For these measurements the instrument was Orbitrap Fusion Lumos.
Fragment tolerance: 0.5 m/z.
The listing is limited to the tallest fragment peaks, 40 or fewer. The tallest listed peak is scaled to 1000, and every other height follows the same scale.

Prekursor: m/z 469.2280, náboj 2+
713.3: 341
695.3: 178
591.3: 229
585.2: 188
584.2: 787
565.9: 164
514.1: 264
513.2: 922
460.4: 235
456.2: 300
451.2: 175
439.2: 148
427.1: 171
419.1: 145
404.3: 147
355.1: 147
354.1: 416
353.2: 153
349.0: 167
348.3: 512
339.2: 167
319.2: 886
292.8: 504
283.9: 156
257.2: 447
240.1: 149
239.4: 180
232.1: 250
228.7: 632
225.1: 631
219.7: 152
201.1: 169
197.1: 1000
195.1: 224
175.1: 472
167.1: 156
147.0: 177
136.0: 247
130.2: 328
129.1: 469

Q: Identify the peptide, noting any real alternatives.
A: {"(pyro)-QLEAGHSGR": "99%"}

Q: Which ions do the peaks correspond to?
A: 175.1 y1, 197.1 a2, 225.1 b2, 228.7 y4++, 232.1 y2, 257.2 y5++, 292.8 y6++, 319.2 y3, 354.1 b3, 439.2 y4-NH3, 456.2 y4, 460.4 prec-H2O++, 513.2 y5, 514.1 y5 isotope, 584.2 y6, 585.2 y6 isotope, 713.3 y7